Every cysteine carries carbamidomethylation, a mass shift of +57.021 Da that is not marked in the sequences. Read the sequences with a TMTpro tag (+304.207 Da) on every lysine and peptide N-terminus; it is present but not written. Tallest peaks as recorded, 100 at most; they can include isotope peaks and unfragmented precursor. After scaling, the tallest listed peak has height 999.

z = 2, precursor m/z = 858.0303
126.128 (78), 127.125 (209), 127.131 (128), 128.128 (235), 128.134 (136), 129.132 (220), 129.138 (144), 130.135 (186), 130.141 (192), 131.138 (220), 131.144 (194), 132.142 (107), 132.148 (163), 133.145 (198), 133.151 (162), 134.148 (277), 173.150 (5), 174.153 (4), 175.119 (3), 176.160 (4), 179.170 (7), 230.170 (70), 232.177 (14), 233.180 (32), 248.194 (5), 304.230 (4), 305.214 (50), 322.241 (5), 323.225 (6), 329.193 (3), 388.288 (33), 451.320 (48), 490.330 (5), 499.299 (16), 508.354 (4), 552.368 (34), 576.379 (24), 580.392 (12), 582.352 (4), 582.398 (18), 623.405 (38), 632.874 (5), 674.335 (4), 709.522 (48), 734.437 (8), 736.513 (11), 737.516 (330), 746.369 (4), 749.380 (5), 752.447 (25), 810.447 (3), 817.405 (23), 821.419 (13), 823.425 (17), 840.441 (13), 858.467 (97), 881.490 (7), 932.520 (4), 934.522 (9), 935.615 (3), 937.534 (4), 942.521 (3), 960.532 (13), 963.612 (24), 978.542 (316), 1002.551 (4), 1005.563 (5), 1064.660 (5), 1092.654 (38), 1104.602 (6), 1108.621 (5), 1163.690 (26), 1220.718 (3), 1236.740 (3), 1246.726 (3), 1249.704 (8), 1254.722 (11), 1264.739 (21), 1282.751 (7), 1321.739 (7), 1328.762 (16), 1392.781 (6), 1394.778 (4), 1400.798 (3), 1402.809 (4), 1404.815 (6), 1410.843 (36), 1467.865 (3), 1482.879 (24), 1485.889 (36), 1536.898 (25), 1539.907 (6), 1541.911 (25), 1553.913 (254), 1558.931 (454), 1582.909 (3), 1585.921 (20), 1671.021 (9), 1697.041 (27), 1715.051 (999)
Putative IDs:
1. KPEEATK (confidence 99%)
Mods: only the fixed ones | Monoisotopic mass: 1714.0447 Da | Precursor error: +0.8 ppm | Matched intensity: 77% | Bond coverage: 6 of 6 | Protein's organism: Python bivittatus | Precursor neutral mass: 1714.046 Da
Marked peaks: 1715.051 -> parent | 737.516 -> b1 | 978.542 -> y6 | 134.148 -> reporter | 128.128 -> reporter | 131.138 -> reporter | 129.132 -> reporter | 127.125 -> reporter | 133.145 -> reporter | 131.144 -> reporter | 130.141 -> reporter | 130.135 -> reporter | 132.148 -> reporter | 133.151 -> reporter | 129.138 -> reporter | 128.134 -> reporter | 127.131 -> reporter | 132.142 -> reporter | 126.128 -> reporter | 305.214 -> intact tag | 709.522 -> a1 | 451.320 -> y1 | 623.405 -> y3 | 1092.654 -> b4 | 552.368 -> y2 | 1163.690 -> b5 | 752.447 -> y4 | 963.612 -> b3 | 1264.739 -> b6 | 960.532 -> y6-H2O | 734.437 -> y4-H2O | 881.490 -> y5 | 1064.660 -> a4 | 632.874 -> b6^2 | 582.352 -> b5^2 | 935.615 -> a3 | 1246.726 -> b6-H2O | 1236.740 -> a6

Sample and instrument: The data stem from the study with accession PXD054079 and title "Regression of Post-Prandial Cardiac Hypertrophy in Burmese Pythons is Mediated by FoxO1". The sample was obtained from Python bivittatus. Sample conditions: material: heart ventricle tissue; mixed: pooled feeding timepoints (TMT multiplex). Cleavage enzyme: trypsin. MS instrument: Q Exactive HF-X. Note that fragments of known charge are reported as if singly charged.